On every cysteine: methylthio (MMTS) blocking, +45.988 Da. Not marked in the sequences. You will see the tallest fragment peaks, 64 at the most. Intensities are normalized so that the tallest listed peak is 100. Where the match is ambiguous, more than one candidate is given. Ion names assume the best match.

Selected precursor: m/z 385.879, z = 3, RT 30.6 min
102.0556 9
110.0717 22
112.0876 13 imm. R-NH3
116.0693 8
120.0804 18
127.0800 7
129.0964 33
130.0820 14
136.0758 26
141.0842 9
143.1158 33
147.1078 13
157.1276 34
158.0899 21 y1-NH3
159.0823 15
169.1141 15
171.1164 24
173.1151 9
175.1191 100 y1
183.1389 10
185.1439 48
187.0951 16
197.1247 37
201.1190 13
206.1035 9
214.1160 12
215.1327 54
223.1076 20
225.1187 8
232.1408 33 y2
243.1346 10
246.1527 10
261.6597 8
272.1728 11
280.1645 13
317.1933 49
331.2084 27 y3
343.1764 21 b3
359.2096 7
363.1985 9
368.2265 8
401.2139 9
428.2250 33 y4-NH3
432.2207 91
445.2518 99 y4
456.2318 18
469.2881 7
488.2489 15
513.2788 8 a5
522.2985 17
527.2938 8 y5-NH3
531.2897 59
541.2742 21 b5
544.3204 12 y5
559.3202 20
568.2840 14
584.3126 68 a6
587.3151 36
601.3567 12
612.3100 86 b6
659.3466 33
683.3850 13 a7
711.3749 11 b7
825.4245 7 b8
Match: DARPTAVNVGR (confidence 99%)
Modified residues: none
Calculated mass: 1154.6156 Da
Share of listed intensity explained: 37%
Cleavages seen: 7 of 10
Protein: Methylthioribose-1-phosphate isomerase (MRI1, A0A8V0XJU7)
Residues: 102-112
Neutral mass: 1154.615 Da
Residues the ladder does not order: D1-R3, P4-T5

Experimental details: Species sampled: Gallus gallus. Conditions of this sample: strain: specific-pathogen-free White Leghorn; material: spleen; time: 4 days post-infection. Protease: trypsin. Data acquired on Q Exactive.